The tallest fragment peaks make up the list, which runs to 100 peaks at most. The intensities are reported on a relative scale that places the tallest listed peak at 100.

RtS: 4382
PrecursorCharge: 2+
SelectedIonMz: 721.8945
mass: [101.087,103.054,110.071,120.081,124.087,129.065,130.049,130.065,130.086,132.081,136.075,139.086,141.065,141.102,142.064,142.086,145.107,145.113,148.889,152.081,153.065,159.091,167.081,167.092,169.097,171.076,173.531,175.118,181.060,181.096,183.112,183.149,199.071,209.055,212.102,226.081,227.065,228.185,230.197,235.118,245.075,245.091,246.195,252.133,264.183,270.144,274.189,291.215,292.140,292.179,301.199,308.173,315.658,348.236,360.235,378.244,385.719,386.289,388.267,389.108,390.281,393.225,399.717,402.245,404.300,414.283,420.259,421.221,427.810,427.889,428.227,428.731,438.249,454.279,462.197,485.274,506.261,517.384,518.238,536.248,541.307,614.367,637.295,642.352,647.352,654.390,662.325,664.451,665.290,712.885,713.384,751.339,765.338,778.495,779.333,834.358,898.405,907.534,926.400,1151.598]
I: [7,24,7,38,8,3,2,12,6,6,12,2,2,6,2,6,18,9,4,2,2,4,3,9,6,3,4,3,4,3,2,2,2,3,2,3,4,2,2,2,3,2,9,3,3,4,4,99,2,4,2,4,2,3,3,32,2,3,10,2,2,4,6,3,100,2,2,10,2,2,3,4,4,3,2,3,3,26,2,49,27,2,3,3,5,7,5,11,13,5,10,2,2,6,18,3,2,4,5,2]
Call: (itraq4)-FEDENFILK(itraq4)
Posterior probability: 99%
Molecular formula: C62[13C]6H103N13[15N]2O19 | Monoisotopic mass: 1441.7697 Da | Precursor mass error: +3.3 ppm | Bond coverage: 8 of 8 | Organism: Homo sapiens | Precursor neutral mass: 1441.774 Da | Order taken from the database: none
Fragment assignments: y2 = 404.300, y1 = 291.215, b3 = 536.248, imm(F) = 120.081, y3 = 517.384, b5 = 779.333, b4 = 665.290, y4 = 664.451, precursor-NH3 2+ = 713.384, b2 = 421.221, y5 = 778.495, precursor-H2O 2+ = 712.885, b6 = 926.400, y1-NH3 = 274.189, b1 = 292.179, a2 = 393.225, y6 = 907.534, internal ED-H2O = 227.065, y2-H2O = 386.289, a1 = 264.183, internal ED = 245.075, a4 = 637.295, b3-H2O = 518.238, a5 = 751.339, y8 = 1151.598, a6 = 898.405

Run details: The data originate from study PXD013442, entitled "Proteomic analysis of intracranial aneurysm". Sampled organism(s): Homo sapiens. Sample conditions: material: brain vessel tissue; groups in itraq mix: control and three intracranial aneurysm subgroups (pooled). Proteolytic enzyme: trypsin. The fragmentation method was HCD, and the measurements were made on LTQ Orbitrap.